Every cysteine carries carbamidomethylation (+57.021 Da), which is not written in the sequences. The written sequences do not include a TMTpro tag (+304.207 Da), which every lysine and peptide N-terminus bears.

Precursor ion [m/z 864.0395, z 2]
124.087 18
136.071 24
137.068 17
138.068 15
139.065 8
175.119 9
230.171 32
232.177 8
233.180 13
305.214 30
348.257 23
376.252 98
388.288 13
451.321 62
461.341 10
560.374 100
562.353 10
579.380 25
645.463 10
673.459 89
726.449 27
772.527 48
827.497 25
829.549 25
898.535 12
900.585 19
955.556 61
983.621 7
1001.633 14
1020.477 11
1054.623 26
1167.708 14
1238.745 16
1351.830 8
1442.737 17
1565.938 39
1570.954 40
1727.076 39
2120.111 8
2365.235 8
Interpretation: AIALVGATFQK
Probability: 0.99
Calculated monoisotopic mass: 1726.0638 Da; Mass error: +0.4 ppm; Share of listed intensity explained: 74%; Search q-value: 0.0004; Protein match: Myosin light chain kinase 3 (MYLK3, Q32MK0); Location: 124-134; Species: Homo sapiens; Measured neutral mass: 1726.064 Da
Labelled peaks:
124.087 18 ?
136.071 24 ?
137.068 17 ?
138.068 15 ?
139.065 8 ?
175.119 9 ?
230.171 32 ?
232.177 8 ?
233.180 13 ?
305.214 30 tag ion
348.257 23 a(1)
376.252 98 b(1)
388.288 13 ?
451.321 62 y(1)
461.341 10 a(2)
560.374 100 b(3)
562.353 10 y(2)-NH3
579.380 25 y(2)
645.463 10 a(4)
673.459 89 b(4)
726.449 27 y(3)
772.527 48 b(5)
827.497 25 y(4)
829.549 25 b(6)
898.535 12 y(5)
900.585 19 b(7)
955.556 61 y(6)
983.621 7 b(8)-H2O
1001.633 14 b(8)
1020.477 11 ?
1054.623 26 y(7)
1167.708 14 y(8)
1238.745 16 y(9)
1351.830 8 y(10)
1442.737 17 ?
1565.938 39 ?
1570.954 40 ?
1727.076 39 p
2120.111 8 ?
2365.235 8 ?

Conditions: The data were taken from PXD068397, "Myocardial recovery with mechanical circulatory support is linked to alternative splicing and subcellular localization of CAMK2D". Species sampled: Homo sapiens. Digestion protease: trypsin. Acquisition instrument: Q Exactive HF-X. Fragments with a clear isotope pattern were recalculated as singly charged ions.